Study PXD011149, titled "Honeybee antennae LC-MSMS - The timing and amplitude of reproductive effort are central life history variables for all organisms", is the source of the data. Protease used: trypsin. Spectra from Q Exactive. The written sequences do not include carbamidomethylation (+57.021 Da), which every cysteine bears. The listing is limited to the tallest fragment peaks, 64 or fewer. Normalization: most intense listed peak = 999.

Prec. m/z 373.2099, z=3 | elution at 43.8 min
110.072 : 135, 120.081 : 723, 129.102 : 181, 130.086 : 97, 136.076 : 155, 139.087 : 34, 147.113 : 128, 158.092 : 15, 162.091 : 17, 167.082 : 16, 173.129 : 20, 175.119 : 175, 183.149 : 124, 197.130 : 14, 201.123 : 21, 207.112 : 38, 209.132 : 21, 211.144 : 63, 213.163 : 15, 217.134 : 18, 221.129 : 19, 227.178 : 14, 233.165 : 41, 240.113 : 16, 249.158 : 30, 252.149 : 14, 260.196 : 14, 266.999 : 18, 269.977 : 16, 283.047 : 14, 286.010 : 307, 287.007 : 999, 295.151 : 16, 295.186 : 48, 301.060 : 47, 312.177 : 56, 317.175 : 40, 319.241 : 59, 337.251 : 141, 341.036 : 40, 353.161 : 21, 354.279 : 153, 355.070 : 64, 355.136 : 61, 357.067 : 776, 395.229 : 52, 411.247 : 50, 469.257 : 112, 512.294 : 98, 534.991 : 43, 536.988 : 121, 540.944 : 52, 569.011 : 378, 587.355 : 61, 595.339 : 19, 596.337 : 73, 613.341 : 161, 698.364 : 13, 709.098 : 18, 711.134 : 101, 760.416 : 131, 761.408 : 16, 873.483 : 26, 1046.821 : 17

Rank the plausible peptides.
* FPLFTTVHR (confidence 0.99)

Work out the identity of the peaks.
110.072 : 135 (imm H), 120.081 : 723 (imm F), 129.102 : 181 (unknown), 130.086 : 97 (unknown), 136.076 : 155 (unknown), 139.087 : 34 (unknown), 147.113 : 128 (unknown), 158.092 : 15 (y1-NH3), 162.091 : 17 (unknown), 167.082 : 16 (unknown), 173.129 : 20 (unknown), 175.119 : 175 (y1), 183.149 : 124 (unknown), 197.130 : 14 (unknown), 201.123 : 21 (unknown), 207.112 : 38 (unknown), 209.132 : 21 (unknown), 211.144 : 63 (unknown), 213.163 : 15 (unknown), 217.134 : 18 (a2), 221.129 : 19 (unknown), 227.178 : 14 (unknown), 233.165 : 41 (unknown), 240.113 : 16 (unknown), 249.158 : 30 (unknown), 252.149 : 14 (unknown), 260.196 : 14 (unknown), 266.999 : 18 (unknown), 269.977 : 16 (unknown), 283.047 : 14 (unknown), 286.010 : 307 (unknown), 287.007 : 999 (unknown), 295.151 : 16 (y2-NH3), 295.186 : 48 (unknown), 301.060 : 47 (unknown), 312.177 : 56 (y2), 317.175 : 40 (unknown), 319.241 : 59 (unknown), 337.251 : 141 (unknown), 341.036 : 40 (unknown), 353.161 : 21 (unknown), 354.279 : 153 (unknown), 355.070 : 64 (unknown), 355.136 : 61 (unknown), 357.067 : 776 (unknown), 395.229 : 52 (unknown), 411.247 : 50 (y3), 469.257 : 112 (unknown), 512.294 : 98 (y4), 534.991 : 43 (unknown), 536.988 : 121 (unknown), 540.944 : 52 (unknown), 569.011 : 378 (unknown), 587.355 : 61 (unknown), 595.339 : 19 (unknown), 596.337 : 73 (unknown), 613.341 : 161 (y5), 698.364 : 13 (unknown), 709.098 : 18 (unknown), 711.134 : 101 (unknown), 760.416 : 131 (y6), 761.408 : 16 (unknown), 873.483 : 26 (unknown), 1046.821 : 17 (unknown)

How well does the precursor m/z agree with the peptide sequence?
The m/z calculates to 373.2099, so the error is -0.1 ppm.